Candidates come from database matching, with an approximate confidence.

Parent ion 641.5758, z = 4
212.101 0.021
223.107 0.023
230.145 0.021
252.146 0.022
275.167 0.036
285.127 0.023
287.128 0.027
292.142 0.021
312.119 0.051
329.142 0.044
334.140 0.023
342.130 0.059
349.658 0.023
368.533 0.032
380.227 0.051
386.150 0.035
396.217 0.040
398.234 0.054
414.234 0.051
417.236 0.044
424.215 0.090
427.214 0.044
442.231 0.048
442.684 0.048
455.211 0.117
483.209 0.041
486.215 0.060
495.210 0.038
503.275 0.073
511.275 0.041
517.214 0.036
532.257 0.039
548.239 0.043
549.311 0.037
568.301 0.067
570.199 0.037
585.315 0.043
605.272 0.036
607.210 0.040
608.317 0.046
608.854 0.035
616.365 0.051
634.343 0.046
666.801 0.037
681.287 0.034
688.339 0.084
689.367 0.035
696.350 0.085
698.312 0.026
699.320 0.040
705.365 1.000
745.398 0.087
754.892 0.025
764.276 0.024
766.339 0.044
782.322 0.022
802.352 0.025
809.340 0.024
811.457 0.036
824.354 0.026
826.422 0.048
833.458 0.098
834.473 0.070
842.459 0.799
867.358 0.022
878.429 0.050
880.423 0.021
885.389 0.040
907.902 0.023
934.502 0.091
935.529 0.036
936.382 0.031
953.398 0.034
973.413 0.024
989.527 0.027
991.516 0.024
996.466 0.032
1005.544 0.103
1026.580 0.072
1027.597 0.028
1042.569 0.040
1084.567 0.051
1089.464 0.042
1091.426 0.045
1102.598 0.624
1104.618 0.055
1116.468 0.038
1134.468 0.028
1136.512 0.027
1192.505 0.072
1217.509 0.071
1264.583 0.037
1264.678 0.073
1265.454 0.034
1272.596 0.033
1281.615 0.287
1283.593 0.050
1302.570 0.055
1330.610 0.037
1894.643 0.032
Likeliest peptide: GKHC[+57.0215]NTWSYTLIPATKPGQFTR (probable)
Formula: C115H175N33O32S; Theoretical neutral mass: 2562.2802 Da; Error: -2.4 ppm; Matched intensity: 37%; Bonds covered: 10 of 21; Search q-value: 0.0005; Neutral mass: 2562.274 Da; Order taken from the database: G1-C4, N5-T6, W7-S8, T10-I12, G18-R22
Identified fragments:
705.365: y6+
1102.598: y10+
1005.544: y9+
833.458: y7+
934.502: y8+
688.339: y6-NH3+
503.275: y9++
1217.509: b10-H2O+
486.215: b8++
608.317: y5+
417.236: y7++
483.209: b4+
1116.468: b9-H2O+
1330.610: b11-H2O+
681.287: b6-NH3+
953.398: b8-H2O+
1134.468: b9+
698.312: b6+
349.658: b6++
867.358: b7-NH3+

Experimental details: The analysed material came from Mus musculus. Sample details: material: sperm from caudal epididymis; time: 8 weeks old; multiplexed genotypes: Tmem232 knockout and wild type. Protease used: trypsin. Measured on timsTOF Pro. The software merged each recognised isotope cluster into one peak at charge 1.